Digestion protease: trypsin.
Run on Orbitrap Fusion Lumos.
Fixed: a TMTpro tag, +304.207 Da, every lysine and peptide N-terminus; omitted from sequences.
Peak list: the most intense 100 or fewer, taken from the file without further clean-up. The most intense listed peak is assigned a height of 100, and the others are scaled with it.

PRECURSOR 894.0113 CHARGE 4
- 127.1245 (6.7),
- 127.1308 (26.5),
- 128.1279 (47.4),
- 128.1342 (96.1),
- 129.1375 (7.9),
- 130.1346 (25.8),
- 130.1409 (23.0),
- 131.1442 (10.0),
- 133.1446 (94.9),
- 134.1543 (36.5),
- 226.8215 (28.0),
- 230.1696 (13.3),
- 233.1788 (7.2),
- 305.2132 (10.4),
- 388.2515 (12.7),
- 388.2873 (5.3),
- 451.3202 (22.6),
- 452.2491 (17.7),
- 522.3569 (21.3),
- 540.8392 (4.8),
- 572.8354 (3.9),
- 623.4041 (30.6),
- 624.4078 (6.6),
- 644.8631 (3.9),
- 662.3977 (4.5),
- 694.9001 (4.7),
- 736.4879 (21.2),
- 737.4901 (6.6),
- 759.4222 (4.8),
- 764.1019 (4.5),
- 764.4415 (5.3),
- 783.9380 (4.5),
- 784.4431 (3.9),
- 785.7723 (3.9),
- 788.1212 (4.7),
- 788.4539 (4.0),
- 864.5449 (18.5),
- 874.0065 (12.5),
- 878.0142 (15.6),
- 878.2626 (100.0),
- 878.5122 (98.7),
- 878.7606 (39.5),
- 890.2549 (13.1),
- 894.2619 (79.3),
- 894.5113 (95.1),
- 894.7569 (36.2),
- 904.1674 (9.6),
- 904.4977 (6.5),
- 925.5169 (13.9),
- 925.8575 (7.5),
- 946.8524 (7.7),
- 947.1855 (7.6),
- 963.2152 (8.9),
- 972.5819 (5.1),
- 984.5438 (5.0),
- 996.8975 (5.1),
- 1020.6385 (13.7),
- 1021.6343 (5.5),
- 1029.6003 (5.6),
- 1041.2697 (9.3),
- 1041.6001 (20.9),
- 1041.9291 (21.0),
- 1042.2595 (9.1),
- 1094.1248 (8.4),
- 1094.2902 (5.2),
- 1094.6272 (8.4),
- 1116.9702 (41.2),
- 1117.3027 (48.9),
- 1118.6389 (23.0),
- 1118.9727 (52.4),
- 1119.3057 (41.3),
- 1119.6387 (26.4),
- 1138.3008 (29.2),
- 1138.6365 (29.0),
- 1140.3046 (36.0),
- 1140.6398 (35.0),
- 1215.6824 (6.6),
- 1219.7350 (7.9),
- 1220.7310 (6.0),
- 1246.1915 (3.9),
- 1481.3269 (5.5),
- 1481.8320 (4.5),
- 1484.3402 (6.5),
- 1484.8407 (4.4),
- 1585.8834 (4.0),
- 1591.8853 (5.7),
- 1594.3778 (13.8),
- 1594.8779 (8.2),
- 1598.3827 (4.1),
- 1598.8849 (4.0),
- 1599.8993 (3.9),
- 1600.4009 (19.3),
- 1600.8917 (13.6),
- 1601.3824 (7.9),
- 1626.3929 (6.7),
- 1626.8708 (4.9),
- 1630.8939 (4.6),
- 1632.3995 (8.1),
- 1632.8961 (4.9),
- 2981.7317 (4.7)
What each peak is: y1 +K (451.3202); y2 +A (522.3569); y3 +T (623.4041); y4 +L (736.4879); y5 +Q (864.5449); y7 +GV (1020.6385); y9 +AQ (1219.7350); y21+++ (1041.2697); b1 +M[Oxidation] (452.2491); b4++ +PYK (572.8354); b6++ +GS (644.8631); prec-CH4SO++++ (878.0142); cleaved tag (305.2132); reporter ion (127.1245); reporter ion (127.1308); reporter ion (128.1279); reporter ion (128.1342); reporter ion (129.1375); reporter ion (130.1346); reporter ion (130.1409); reporter ion (131.1442); reporter ion (133.1446); reporter ion (134.1543); y3 13C (624.4078); y4 13C (737.4901); y7 13C (1021.6343); y21+++ 13C (1041.6001); y21+++ 13C2 (1041.9291); y21+++ 13C3 (1042.2595); y9 13C (1220.7310)
Hits:
- M[Oxidation]PYKGSVENGAYKAQGVQLTAK (0.99)
Mods: oxidation on M1
Elemental formula: C135[13C]28H266N32[15N]8O45S
Calculated mass: 3572.0179 Da
Share of listed intensity explained: 35%
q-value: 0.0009
Residues the ladder does not order: P2-K4, G5-S6, V7-K13, A14-Q15, G16-V17